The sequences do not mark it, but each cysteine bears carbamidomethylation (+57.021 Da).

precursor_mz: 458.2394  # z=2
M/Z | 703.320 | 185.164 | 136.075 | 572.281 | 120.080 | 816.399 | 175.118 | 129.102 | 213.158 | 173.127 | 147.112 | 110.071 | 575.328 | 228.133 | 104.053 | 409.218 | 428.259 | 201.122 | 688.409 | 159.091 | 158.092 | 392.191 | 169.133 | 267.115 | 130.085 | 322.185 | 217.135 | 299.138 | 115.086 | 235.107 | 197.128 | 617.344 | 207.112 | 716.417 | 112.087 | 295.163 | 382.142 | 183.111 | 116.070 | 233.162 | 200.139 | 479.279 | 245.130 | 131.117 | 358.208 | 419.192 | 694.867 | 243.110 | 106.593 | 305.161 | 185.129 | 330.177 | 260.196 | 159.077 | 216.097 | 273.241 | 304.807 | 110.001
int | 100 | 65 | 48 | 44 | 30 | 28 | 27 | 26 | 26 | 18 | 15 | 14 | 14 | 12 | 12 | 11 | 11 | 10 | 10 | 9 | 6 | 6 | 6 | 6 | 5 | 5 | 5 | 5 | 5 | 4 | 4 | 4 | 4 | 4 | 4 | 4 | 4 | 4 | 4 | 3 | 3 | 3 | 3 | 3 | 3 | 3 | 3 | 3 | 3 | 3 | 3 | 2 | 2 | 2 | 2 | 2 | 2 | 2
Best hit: VLMYSFR [secure, 99%]
Mods: none | Molecular formula: C43H66N10O10S | Monoisotopic mass: 914.4684 Da | Neutral mass: 914.464 Da
Assigned peaks: y1 175.118, y2 322.185, y3 409.218, y4 572.281, y5 703.320, y6 816.399, b2 213.158, y1-NH3 158.092, y2-NH3 305.161, y3-NH3 392.191, a2 185.164, int SF-CO 207.112, int LM-CO 217.135, int SF 235.107, int LM 245.130, int MYS 382.142, M immonium 104.053, R-NH3 immonium 112.087, F immonium 120.080, Y immonium 136.075

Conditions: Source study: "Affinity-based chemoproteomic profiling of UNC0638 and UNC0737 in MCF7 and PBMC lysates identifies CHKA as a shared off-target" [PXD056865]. The sample comes from Homo sapiens. Sample conditions: strain: peripheral blood mononuclear cells; material: whole cell lysate; extract: affinity pull-down on immobilised UNC0965 (biotinylated UNC0638). Digest: trypsin. The mass spectrometer was Q Exactive. Charge deconvolution was applied to those fragments whose charge was readable.